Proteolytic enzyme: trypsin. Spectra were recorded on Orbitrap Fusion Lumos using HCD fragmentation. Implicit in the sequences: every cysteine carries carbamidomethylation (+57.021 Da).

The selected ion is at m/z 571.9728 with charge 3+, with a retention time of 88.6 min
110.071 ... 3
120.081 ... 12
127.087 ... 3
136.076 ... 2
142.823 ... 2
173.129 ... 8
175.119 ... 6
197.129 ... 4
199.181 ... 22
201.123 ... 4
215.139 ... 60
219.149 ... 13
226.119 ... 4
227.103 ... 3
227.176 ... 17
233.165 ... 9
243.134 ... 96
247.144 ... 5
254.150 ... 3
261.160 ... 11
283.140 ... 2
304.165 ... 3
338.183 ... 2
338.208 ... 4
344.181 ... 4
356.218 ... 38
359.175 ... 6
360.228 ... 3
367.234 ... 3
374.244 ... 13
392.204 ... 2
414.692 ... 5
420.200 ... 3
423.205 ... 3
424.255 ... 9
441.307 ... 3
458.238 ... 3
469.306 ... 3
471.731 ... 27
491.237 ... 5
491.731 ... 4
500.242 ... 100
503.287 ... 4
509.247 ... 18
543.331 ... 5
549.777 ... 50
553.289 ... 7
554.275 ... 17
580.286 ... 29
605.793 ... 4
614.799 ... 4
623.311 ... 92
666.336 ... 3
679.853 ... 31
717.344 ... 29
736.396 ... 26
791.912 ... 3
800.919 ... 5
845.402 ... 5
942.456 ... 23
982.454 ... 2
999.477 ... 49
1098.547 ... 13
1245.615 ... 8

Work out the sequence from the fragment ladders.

The precursor m/z of 571.9728 at charge 3+ translates to a neutral mass of 1712.897 Da.

Starting from water plus a proton (19.018), the y series reads from the C-terminus:
y1 175.119: +156.101 = R
y2 338.183: +163.064 = Y
y4 509.247: +171.064 = a gap, perhaps G + N
y5 580.286: +71.039 = A
y6 717.344: +137.058 = H
y7 845.402: +128.058 = Q
y8 942.456: +97.054 = P
y9 999.477: +57.021 = G
y10 1098.547: +99.070 = V
y11 1245.615: +147.068 = F
MH+ - last y ion: 468.29 = residues left unassigned

In the b series, reading runs from the N-terminus and begins at a proton (1.007):
b2 243.134: +242.127 = a gap, perhaps E + L/I, or K + N
b3 356.218: +113.084 = L/I
b4 469.306: +113.088 = L/I

That gives [gap 242.127]LLFVGPQHA[gap 171.064]YR; these steps do not settle the rest. L = Leu or Ile.

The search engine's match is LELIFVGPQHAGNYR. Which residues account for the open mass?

242.127: LE, 242.127 by calculation
171.064: GN, 171.064 by calculation
Whole peptide: calculated 1712.900 Da, measured 1712.897.

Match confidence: confident, 99%
Fragment matches: 500.242 [y9^2] | 243.134 [b2] | 623.311 [y11^2] | 215.139 [a2] | 549.777 [y10^2] | 999.477 [y9] | 356.218 [b3] | 679.853 [y12^2] | 717.344 [y6] | 580.286 [y5] | 471.731 [y8^2] | 736.396 [y13^2] | 942.456 [y8] | 199.181 [int. LI-28] | 509.247 [y4] | 227.176 [int. LI] | 219.149 [int. FV-28] | 1098.547 [y10] | 374.244 [int. LIF] | 120.081 [Imm-F] | 261.160 [int. IF] | 233.165 [int. IF-28] | 1245.615 [y11] | 359.175 [y6^2] | 175.119 [y1] | 800.919 [y14^2] | 845.402 [y7] | 414.692 [y7-17^2] | 491.237 [y4-18] | 247.144 [int. FV] | 503.287 [int. ELIF] | 491.731 [y9-17^2] | 614.799 [y11-17^2] | 226.119 [int. PQ] | 338.208 [b3-18] | 441.307 [a4] | 420.200 [int. GPQH] | 304.165 [int. FVG] | 423.205 [y7^2] | 254.150 [int. VGP] | 791.912 [y14-18^2] | 469.306 [b4] | 360.228 [int. IFV] | 110.071 [Imm-H] | 982.454 [y9-17] | 136.076 [Imm-Y] | 338.183 [y2] | 283.140 [int. GPQ]